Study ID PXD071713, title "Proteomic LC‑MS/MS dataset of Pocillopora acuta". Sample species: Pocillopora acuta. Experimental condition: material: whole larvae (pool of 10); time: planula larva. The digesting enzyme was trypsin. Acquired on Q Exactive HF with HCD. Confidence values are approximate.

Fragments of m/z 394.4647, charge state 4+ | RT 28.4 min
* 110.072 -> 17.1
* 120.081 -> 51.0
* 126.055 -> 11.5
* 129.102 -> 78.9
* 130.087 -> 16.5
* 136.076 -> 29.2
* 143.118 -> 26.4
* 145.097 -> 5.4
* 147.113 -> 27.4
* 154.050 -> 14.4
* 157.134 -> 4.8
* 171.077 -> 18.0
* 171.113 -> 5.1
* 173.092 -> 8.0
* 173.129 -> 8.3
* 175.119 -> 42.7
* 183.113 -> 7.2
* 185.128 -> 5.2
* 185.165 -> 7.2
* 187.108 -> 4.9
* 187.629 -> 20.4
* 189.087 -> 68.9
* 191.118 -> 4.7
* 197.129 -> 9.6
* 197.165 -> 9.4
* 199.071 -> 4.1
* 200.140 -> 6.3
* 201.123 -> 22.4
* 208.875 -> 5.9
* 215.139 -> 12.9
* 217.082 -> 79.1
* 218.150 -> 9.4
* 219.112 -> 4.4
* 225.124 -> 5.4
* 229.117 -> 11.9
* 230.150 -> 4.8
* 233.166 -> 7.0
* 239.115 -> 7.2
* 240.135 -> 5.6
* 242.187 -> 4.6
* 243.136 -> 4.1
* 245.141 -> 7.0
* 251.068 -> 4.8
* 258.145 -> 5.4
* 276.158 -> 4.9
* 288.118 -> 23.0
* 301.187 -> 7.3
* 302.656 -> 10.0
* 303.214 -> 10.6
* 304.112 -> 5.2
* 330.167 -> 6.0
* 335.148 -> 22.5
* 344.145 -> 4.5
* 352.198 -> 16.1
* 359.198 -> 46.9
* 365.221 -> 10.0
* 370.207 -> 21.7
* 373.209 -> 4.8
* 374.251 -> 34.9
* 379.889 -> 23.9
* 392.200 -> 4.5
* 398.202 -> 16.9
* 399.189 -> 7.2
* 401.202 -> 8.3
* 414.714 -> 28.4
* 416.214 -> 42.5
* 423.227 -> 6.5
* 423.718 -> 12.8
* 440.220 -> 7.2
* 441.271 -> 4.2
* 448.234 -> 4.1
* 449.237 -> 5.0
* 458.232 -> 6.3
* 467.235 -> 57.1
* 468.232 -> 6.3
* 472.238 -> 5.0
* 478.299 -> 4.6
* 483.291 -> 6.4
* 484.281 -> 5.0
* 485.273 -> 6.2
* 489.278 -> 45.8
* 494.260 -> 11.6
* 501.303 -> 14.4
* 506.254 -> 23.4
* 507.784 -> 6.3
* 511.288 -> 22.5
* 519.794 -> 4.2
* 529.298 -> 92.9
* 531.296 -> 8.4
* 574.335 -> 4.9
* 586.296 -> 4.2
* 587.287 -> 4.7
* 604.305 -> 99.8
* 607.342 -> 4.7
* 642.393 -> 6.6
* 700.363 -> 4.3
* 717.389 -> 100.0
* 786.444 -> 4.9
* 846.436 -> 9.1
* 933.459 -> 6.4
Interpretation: KTADLLSELDDAKR 0.99
Modifications: none | Calculated monoisotopic mass: 1573.8312 Da | Intensity explained: 62% | Bond coverage: 12 of 13 | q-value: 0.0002 | From protein: Uncharacterized protein (pdam_00001018, A0A3M6T619) | Neutral mass: 1573.830 Da | Residues the ladder does not order: K1-T2
Fragment ions:
* 145.097 = TA-CO internal
* 173.092 = TA internal
* 173.129 = LS-CO internal
* 175.119 = y1
* 183.113 = LS-H2O internal
* 187.629 = y3(2+)
* 189.087 = SE-CO internal
* 199.071 = SE-H2O internal
* 200.140 = AK internal
* 201.123 = LS internal
* 215.139 = EL-CO internal
* 217.082 = SE internal
* 225.124 = EL-H2O internal
* 229.117 = DL internal
* 230.150 = b2
* 243.136 = EL internal
* 245.141 = y4(2+)
* 288.118 = TAD internal
* 301.187 = b3
* 302.656 = y5(2+)
* 303.214 = y2
* 330.167 = LSE internal
* 344.145 = LDD internal
* 359.198 = y6(2+)
* 374.251 = y3
* 398.202 = b4-H2O
* 399.189 = b4-NH3
* 401.202 = TADL internal
* 414.714 = y7-H2O(2+)
* 416.214 = b4
* 423.718 = y7(2+)
* 449.237 = y12(3+)
* 458.232 = y8-H2O(2+)
* 467.235 = y8(2+)
* 489.278 = y4
* 501.303 = a5
* 511.288 = b5-H2O
* 529.298 = b5
* 586.296 = y5-H2O
* 604.305 = y5
* 700.363 = y6-NH3
* 717.389 = y6
* 846.436 = y7
* 933.459 = y8